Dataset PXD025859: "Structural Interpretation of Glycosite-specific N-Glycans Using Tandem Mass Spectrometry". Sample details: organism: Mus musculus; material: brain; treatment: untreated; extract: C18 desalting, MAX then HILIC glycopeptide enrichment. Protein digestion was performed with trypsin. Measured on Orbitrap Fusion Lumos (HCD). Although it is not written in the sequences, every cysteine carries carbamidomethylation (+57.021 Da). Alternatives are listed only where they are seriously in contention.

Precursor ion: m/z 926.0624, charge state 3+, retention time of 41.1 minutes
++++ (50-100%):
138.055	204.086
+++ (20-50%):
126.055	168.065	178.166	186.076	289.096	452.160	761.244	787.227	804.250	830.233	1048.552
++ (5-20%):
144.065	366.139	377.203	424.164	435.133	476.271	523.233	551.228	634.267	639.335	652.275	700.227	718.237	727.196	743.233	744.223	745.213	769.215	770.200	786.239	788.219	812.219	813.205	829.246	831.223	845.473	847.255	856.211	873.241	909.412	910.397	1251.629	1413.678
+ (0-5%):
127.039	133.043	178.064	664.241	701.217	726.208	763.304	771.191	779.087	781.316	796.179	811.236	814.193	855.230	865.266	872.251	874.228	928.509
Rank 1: not identified